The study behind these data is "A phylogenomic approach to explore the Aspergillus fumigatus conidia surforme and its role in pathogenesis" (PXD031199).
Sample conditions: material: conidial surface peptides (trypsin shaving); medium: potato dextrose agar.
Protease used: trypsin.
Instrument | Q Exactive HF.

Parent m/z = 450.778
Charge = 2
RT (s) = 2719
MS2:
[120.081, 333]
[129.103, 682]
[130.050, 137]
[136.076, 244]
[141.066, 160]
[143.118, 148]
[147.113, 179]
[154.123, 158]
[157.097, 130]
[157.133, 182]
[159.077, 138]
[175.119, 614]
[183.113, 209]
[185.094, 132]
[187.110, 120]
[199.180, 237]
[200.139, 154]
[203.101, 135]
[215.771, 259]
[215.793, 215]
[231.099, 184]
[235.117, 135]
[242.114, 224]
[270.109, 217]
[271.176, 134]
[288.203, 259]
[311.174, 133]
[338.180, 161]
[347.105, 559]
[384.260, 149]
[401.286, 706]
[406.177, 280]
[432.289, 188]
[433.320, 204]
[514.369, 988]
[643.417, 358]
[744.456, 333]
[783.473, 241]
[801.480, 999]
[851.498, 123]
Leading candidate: VGTELIIR [99%]
Chemical formula: C40H73N11O12 | Calculated monoisotopic mass: 899.5440 Da | Cleavages seen: 7 of 7 | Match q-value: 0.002
Annotation: y1 175.119, y2 288.203, y3 401.286, y4 514.369, y5 643.417, y6 744.456, y7 801.480, b2 157.097, y2-NH3 271.176, y3-NH3 384.260, y7-H2O 783.473, a2 129.103, int(GT-H2O) 141.066, int(GT) 159.077, int(TE-CO) 203.101, int(TE) 231.099